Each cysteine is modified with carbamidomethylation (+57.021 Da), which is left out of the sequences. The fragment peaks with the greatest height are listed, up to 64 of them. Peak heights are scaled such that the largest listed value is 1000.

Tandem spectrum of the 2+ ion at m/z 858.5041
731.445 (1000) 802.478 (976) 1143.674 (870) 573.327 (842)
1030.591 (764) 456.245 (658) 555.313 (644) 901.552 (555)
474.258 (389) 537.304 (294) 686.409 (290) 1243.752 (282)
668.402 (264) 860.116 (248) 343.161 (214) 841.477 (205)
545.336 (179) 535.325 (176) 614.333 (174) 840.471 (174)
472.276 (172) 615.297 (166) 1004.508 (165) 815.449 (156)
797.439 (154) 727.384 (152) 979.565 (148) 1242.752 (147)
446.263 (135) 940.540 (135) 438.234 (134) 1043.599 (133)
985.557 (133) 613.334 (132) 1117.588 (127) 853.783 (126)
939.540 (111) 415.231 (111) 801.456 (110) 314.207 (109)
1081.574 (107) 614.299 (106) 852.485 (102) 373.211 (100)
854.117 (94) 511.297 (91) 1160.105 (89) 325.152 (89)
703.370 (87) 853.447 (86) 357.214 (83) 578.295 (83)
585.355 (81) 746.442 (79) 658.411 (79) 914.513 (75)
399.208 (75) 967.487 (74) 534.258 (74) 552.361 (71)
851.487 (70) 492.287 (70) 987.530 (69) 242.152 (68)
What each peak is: none
Peptide: no reliable match
Measured neutral mass: 1714.994 Da

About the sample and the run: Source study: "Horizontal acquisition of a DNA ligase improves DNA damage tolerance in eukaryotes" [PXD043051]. Sample origin: Adineta vaga. Sample conditions: material: whole animal soluble protein extract. The peptides come from proteins digested with trypsin. Measurements were performed with timsTOF Pro as the instrument.